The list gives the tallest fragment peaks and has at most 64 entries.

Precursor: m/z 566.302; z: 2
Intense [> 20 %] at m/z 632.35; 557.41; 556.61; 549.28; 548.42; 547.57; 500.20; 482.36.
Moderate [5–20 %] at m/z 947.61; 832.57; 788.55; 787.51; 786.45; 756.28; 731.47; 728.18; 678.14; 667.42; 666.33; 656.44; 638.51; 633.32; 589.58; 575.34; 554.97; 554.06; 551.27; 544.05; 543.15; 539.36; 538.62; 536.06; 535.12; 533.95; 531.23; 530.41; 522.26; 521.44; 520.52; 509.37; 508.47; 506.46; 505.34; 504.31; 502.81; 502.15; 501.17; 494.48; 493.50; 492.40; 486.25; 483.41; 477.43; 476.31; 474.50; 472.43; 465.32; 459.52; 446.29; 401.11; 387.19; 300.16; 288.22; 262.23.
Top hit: ALDTVGVDVSR - confident, 99%
Modified residues: none
Elemental formula: C47H82N14O18
Calculated monoisotopic mass: 1130.5932 Da
Explained intensity: 33%
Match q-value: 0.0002
Observed mass: 1130.589 Da
Order not shown by the fragments: A1-L2, D8-V9, S10-R11
Interpreted peaks: y2 at 262.23, y4 at 476.31, y5 at 575.34, y5(2+) at 288.22, y6 at 632.35, y7 at 731.47, y8 at 832.57, y9 at 947.61, b3 at 300.16, b5 at 500.20, b7 at 656.44, b5-H2O at 482.36, b6-H2O at 539.36, b7-H2O at 638.51, b5-H2O iso1 at 483.41, b5 iso1 at 501.17, y6 iso1 at 633.32

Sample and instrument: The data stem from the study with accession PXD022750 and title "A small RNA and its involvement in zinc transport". Sample species: Haloferax volcanii. Sample conditions: strain: H66; genotype: wild type; material: cells; extract: cytosolic fraction; medium: Hv-Ca medium with uracil; time: exponential phase (OD650 0.6-0.74). Protease: trypsin. How were the spectra acquired? On LTQ Orbitrap Velos, using CID. Fragment tolerance: 0.5 m/z.